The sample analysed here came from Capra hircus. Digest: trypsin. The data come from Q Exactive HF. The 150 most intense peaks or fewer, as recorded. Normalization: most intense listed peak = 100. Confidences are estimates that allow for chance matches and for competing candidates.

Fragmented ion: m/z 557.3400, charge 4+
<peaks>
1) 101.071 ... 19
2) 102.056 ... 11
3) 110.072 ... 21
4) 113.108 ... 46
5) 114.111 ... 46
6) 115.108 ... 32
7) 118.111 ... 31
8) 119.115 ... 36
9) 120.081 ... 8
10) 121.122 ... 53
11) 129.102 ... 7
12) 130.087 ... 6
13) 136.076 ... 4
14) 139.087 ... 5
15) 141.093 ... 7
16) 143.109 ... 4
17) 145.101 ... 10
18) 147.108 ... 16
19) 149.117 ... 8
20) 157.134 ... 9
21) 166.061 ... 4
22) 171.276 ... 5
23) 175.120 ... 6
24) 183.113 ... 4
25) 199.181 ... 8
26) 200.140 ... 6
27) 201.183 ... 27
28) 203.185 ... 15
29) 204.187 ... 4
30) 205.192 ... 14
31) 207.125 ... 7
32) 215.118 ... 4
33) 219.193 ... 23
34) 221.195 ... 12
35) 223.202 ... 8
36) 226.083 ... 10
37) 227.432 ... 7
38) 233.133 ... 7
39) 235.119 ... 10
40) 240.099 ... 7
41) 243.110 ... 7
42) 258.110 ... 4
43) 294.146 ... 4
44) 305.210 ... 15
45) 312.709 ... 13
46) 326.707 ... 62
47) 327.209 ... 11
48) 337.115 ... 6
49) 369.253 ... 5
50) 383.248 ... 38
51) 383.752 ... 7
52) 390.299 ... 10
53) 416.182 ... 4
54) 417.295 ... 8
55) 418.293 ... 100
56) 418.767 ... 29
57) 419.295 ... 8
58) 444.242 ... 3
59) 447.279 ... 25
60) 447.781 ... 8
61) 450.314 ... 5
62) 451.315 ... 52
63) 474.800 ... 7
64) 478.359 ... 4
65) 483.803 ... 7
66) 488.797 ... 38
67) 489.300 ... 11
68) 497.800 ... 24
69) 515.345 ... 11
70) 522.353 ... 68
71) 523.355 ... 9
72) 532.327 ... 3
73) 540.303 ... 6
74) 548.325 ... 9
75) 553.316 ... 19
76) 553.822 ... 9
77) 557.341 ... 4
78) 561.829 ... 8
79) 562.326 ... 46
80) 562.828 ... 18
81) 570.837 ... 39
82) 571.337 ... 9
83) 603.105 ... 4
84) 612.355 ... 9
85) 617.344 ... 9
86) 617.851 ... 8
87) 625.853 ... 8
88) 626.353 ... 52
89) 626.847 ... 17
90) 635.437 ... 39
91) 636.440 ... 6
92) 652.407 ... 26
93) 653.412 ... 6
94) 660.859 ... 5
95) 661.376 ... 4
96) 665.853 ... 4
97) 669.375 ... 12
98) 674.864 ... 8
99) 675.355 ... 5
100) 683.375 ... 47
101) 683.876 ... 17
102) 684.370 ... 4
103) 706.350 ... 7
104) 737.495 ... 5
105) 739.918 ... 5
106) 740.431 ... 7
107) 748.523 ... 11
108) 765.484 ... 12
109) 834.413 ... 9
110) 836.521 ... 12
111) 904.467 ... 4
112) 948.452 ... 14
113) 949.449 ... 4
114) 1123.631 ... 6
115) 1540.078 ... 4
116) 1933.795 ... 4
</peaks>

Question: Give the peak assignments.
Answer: 451.32 -> y1, 522.35 -> y2, 635.44 -> y3, 748.52 -> y4, 418.29 -> b1, 515.35 -> b2, 652.41 -> b3, 326.71 -> b3^2, 765.48 -> b4, 383.25 -> b4^2, 836.52 -> b5, 418.77 -> b5^2, 447.28 -> b6^2, 497.80 -> b7^2, 1123.63 -> b8, 562.33 -> b8^2, 626.35 -> b9^2, 683.38 -> b10^2, 739.92 -> b11^2, 488.80 -> b7-18^2, 553.32 -> b8-18^2, 617.34 -> b9-18^2, 674.86 -> b10-17^2, 390.30 -> a1, 737.50 -> a4, 557.34 -> p^4, 207.13 -> internal-PH-28, 235.12 -> internal-PH, 243.11 -> internal-QN, 258.11 -> internal-EQ, 101.07 -> immonium Q, 102.06 -> immonium E, 110.07 -> immonium H, 305.21 -> intact tag, 113.11 -> tag reporter, 114.11 -> tag reporter, 115.11 -> tag reporter, 118.11 -> tag reporter, 119.12 -> tag reporter, 121.12 -> tag reporter, 327.21 -> b3^2 M+1, 383.75 -> b4^2 M+1, 419.30 -> b1 M+1, 447.78 -> b6^2 M+1, 489.30 -> b7-18^2 M+1, 523.36 -> y2 M+1, 553.82 -> b8-18^2 M+1, 562.83 -> b8^2 M+1, 617.85 -> b9-18^2 M+1, 636.44 -> y3 M+1, 653.41 -> b3 M+1, 683.88 -> b10^2 M+1

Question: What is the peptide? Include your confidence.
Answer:
1. (itraq8)-LPHLAGTEQNLLLAK(itraq8), probability 99%

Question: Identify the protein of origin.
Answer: Glutamate carboxypeptidase 2 (NAALAD2, A0A452EZU6), residues 69 to 83 (shared; other genes: 5).

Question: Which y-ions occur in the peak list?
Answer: y1, y2, y3 and y4.